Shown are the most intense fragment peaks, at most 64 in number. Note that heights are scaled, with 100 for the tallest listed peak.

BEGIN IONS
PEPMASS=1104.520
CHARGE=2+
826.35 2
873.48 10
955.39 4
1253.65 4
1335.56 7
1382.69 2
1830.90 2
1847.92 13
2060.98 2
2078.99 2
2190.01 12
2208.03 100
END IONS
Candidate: C[Carbamidomethyl]AEPPRDEPPADGALKRAEE (0.90)
Modified residues: carbamidomethylation on C1
Elemental formula: C91H146N28O34S
Monoisotopic mass: 2207.0277 Da
Matched intensity: 91%
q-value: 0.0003
Source protein: Serine/threonine-protein phosphatase 5 (PPP5C, P53041)
Residues: 11-30
Taxon: Homo sapiens
Neutral mass: 2207.025 Da
Labelled peaks:
826.35 b7
873.48 y8
955.39 b8
1253.65 y12
1335.56 b12
1382.69 y13
1830.90 y17-NH3
1847.92 y17
2060.98 b19
2208.03 precursor

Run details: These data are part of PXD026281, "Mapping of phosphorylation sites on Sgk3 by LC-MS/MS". The origin of the sample is Homo sapiens. Sample details: strain: HEK 293T cells (expression host); material: purified recombinant Sgk3 protein; extract: GluC digest. Digestion: Glu-C. Source instrument: Q Exactive. Charge deconvolution was applied to those fragments whose charge was readable.